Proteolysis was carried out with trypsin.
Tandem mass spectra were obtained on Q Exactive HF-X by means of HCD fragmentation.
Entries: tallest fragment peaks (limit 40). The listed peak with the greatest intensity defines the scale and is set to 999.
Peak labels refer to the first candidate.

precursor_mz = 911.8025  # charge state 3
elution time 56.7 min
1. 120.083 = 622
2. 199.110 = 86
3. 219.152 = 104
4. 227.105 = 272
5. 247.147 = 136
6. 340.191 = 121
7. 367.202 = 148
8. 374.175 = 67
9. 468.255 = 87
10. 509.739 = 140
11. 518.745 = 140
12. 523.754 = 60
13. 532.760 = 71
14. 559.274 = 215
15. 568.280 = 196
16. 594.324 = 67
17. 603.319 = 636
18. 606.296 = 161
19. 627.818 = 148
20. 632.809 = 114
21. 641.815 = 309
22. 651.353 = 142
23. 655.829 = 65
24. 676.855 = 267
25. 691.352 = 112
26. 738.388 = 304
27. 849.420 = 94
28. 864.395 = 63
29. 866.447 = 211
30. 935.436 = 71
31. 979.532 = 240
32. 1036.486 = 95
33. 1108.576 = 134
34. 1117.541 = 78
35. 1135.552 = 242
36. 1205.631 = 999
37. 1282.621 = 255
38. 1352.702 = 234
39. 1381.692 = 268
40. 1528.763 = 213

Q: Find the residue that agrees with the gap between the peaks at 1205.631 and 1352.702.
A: The residue matching the gap of 147.071 is phenylalanine (F), residue mass 147.068.

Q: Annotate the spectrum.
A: 367.20 is y3+ | 651.35 is y6+ | 738.39 is y7+ | 866.45 is y8+ | 979.53 is y9+ | 1108.58 is y10+ | 1205.63 is y11+ | 603.32 is y11++ | 1352.70 is y12+ | 676.86 is y12++ | 864.40 is b9+ | 935.44 is b10+ | 1036.49 is b11+ | 518.75 is b11++ | 1135.55 is b12+ | 568.28 is b12++ | 1282.62 is b13+ | 641.82 is b13++ | 1381.69 is b14+ | 691.35 is b14++ | 1528.76 is b15+ | 849.42 is y8-NH3+ | 509.74 is b11-H2O++ | 1117.54 is b12-H2O+ | 559.27 is b12-H2O++ | 632.81 is b13-H2O++ | 199.11 is int(PE-CO) | 219.15 is int(VF-CO) | 227.11 is int(PE) | 247.15 is int(VF) | 340.19 is int(PEL) | 374.18 is int(FPE) | 120.08 is F immonium

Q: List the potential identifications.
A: APDSEVAGHATVFVFPELQSGNIGYK
Probability: 0.99

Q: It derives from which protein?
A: Phosphate acetyltransferase (pta, A0AAW9JQK3, Carnobacterium maltaromaticum), residues 253 to 278.